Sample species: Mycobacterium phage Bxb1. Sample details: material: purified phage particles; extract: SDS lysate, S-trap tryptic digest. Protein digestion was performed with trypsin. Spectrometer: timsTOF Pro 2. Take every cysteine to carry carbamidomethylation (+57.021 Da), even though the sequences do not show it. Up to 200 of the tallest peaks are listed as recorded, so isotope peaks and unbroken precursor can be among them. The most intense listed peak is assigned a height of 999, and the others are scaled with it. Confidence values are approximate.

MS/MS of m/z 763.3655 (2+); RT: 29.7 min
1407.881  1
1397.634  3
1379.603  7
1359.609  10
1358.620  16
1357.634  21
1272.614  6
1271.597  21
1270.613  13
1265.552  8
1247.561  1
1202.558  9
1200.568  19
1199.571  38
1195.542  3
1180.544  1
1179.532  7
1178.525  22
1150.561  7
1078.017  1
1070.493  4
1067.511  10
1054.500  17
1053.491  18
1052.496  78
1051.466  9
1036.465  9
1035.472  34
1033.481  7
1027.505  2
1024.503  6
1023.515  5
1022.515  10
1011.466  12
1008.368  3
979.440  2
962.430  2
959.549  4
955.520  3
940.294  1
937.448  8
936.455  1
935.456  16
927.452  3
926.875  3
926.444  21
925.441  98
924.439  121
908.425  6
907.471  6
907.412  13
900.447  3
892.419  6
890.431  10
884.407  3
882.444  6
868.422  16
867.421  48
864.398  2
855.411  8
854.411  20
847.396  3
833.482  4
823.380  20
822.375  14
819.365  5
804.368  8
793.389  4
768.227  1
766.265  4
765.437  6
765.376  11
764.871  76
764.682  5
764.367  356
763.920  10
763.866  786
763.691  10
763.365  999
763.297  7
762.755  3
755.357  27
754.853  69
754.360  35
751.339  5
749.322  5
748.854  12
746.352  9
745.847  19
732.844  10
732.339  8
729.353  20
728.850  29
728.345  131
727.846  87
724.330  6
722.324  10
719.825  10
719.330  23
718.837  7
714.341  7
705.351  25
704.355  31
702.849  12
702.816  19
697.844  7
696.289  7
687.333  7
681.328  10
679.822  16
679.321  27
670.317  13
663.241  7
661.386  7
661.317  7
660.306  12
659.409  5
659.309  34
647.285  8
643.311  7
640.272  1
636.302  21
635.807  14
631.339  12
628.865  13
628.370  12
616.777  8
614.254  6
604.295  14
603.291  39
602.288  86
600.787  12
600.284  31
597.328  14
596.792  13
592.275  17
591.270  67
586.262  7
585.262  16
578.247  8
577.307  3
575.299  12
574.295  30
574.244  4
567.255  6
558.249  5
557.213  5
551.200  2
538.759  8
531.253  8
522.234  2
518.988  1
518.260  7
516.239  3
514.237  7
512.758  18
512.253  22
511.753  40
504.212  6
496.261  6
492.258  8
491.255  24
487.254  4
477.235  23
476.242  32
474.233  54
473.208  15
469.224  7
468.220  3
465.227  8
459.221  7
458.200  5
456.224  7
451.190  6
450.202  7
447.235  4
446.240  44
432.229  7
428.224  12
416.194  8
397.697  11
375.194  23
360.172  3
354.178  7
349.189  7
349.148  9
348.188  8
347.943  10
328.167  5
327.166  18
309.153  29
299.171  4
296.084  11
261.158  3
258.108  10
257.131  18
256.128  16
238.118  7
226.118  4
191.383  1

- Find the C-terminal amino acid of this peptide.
  K, lysine.

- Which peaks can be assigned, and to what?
  238.118 is b3-H2O, 256.128 is b3, 261.158 is y2, 299.171 is a4, 309.153 is b4-H2O, 327.166 is b4, 328.167 is b4 isotope, 348.188 is y3, 349.148 is internal QGY, 446.240 is a5, 456.224 is b5-H2O, 459.221 is y4-NH3, 474.233 is b5, 476.242 is y4, 531.253 is internal PSAFQ, 574.244 is y5-NH3, 574.295 is a6, 575.299 is a6 isotope, 585.262 is b6-NH3, 586.262 is b6-NH3 isotope, 591.270 is y5, 592.275 is y5 isotope, 600.284 is y10^2, 600.787 is y10^2 isotope, 602.288 is b6, 603.291 is b6 isotope, 604.295 is b6 2nd isotope, 635.807 is y11^2, 659.309 is b7, 660.306 is b7 isotope, 670.317 is y12-H2O^2, 679.321 is y12^2, 679.822 is y12^2 isotope, 687.333 is y6-NH3, 704.355 is y6, 718.837 is y13-H2O^2, 719.330 is y13-NH3^2, 727.846 is y13^2, 728.345 is y13^2 isotope, 728.850 is y13^2 2nd isotope, 729.353 is y13^2 3rd isotope, 754.360 is precursor-H2O^2, 754.853 is precursor-NH3^2, 755.357 is precursor-NH3^2 isotope, 763.365 is precursor^2, 763.866 is precursor^2 isotope, 764.367 is precursor^2 2nd isotope, 764.871 is precursor^2 3rd isotope, 804.368 is b8-H2O, 822.375 is b8, 867.421 is y7, 868.422 is y7 isotope, 907.412 is y8-NH3, 924.439 is y8, 925.441 is y8 isotope, 926.444 is y8 2nd isotope, 927.452 is y8 3rd isotope, 935.456 is b9, 936.455 is b9 isotope, 1035.472 is y9-NH3, 1052.496 is y9, 1053.491 is y9 isotope, 1054.500 is y9 2nd isotope, 1178.525 is b11, 1179.532 is b11 isotope, 1180.544 is b11 2nd isotope, 1199.571 is y10, 1200.568 is y10 isotope, 1247.561 is b12-H2O, 1265.552 is b12, 1270.613 is y11, 1357.634 is y12, 1379.603 is b13

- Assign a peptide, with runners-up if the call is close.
  APSAFQGYLDQSNK
Confidence: 0.99

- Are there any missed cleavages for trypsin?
  Missed cleavages: none.

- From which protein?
  Major capsid protein (14, Q9B0A7), residues 135 to 148.

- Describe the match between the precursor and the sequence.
  The theoretical m/z is 763.3677, which gives an error of -2.9 ppm.